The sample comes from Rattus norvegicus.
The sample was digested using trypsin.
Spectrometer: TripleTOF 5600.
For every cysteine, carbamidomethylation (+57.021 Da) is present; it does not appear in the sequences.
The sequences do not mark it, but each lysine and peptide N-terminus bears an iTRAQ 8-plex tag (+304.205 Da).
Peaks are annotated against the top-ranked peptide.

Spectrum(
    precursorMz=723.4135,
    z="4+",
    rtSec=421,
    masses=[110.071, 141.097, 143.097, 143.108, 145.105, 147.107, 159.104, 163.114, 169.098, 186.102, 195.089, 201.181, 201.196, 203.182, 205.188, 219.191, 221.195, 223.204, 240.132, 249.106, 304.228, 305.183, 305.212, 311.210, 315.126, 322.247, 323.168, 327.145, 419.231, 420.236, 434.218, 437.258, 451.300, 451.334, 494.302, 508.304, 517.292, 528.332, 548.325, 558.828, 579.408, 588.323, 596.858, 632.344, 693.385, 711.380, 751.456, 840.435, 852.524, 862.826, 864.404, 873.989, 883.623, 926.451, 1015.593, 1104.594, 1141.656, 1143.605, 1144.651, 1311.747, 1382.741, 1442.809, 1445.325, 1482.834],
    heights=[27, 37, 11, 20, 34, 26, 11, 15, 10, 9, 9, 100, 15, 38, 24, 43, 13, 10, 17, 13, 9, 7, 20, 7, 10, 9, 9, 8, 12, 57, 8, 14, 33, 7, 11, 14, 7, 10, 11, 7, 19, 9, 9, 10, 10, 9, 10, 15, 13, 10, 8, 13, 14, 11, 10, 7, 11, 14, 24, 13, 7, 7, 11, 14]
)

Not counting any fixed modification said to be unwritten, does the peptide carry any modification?
The answer is no.

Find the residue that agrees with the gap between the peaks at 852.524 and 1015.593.
The interval measures 163.069 and matches tyrosine (Y), residue mass 163.063.

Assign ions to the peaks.
y2 at 883.623 | y4²⁺ at 528.332 | y5²⁺ at 596.858 | y11²⁺ at 873.989 | b1 at 420.236 | b2 at 852.524 | b3 at 1015.593 | b3²⁺ at 508.304 | b4 at 1144.651 | b8 at 1482.834 | Imm-H at 110.071 | tag ion at 305.212

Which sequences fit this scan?
1. DKYEPAAVSEHGDKK (confidence 99%)

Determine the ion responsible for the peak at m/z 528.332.
At m/z 528.332: y4²⁺, corresponding to the last 4 residues (GDKK), charge 2+.

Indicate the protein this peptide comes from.
Sodium/potassium-transporting ATPase subunit alpha-1 (Atp1a1, P06685), residues 8 to 22.

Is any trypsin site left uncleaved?
2; cleavage was missed after K2 and K14.